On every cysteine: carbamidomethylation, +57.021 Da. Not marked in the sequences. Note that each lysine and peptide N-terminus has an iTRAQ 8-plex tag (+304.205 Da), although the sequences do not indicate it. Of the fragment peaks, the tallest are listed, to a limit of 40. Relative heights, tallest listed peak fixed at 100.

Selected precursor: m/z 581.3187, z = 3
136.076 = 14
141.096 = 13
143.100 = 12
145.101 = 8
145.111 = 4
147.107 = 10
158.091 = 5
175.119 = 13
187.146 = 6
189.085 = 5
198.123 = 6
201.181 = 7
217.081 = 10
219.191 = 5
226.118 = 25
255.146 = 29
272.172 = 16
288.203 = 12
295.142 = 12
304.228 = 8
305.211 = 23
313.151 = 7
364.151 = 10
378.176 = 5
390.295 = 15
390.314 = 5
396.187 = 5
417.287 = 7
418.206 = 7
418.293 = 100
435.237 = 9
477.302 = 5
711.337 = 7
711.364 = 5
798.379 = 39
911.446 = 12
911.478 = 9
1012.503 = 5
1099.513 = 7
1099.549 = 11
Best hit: IPQSTLSEFYPR
Reliability: confident
Mods: only the fixed ones | Monoisotopic mass: 1740.9353 Da | Precursor error: -0.6 ppm | Taxon: Felis catus
Peak assignments: 136.076: imm(Y), 158.091: y1-NH3, 175.119: y1, 189.085: int ST, 198.123: int PQ-CO, 217.081: int SE, 226.118: int PQ, 255.146: y2-NH3, 272.172: y2, 295.142: int PQS-H2O, 305.211: cleaved tag, 313.151: int PQS, 364.151: int SEF, 390.295: a1, 418.206: y3-NH3, 418.293: b1, 435.237: y3, 711.337: y5, 798.379: y6, 911.446: y7, 1012.503: y8, 1099.549: y9

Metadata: Sample: Felis catus. Conditions of this sample: time: 7 days post-infection. Protease: trypsin. The instrument was TripleTOF 5600.